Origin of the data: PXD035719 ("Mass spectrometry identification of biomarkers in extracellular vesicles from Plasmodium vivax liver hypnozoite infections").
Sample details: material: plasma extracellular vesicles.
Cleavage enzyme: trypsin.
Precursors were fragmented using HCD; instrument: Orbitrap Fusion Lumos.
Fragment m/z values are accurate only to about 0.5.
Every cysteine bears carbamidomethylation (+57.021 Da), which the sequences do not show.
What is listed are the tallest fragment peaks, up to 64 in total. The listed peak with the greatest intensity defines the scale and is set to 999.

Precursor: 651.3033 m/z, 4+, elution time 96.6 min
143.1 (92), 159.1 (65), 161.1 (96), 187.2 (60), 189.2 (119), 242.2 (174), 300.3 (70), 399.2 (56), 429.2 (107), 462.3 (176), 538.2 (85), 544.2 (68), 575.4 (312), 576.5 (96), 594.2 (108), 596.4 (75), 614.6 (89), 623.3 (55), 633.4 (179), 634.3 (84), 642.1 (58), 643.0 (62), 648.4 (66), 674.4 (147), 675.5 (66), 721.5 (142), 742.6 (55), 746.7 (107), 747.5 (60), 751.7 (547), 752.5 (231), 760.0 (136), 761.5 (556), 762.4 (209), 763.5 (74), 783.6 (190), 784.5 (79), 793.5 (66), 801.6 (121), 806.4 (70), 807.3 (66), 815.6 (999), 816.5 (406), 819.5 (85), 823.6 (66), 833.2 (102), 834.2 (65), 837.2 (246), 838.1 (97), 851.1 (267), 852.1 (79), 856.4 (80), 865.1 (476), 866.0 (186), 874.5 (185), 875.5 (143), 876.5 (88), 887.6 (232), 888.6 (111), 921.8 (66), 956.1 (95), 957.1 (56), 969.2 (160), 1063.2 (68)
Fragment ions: 462.3 -> y4; 575.4 -> y5; 674.4 -> y6; 761.5 -> y7; 874.5 -> y8; 837.2 -> y15(2+); 887.6 -> y16(2+); 969.2 -> y17(2+); 1063.2 -> y19(2+); 189.2 -> b2; 815.6 -> b15(2+); 865.1 -> b16(2+); 242.2 -> b3-H2O; 806.4 -> b15-H2O(2+); 956.1 -> b18-H2O(2+); 161.1 -> a2; 751.7 -> b14(2+) or y13(2+); 576.5 -> y5+i; 675.5 -> y6+i; 762.4 -> y7+i
Best match: STAAM(+15.99)STYTGIFTDQVLSVLKGEE and a calcium ion in place of two protons (+37.947 Da), position not fixed by the fragments - 0.40 or other - 0.60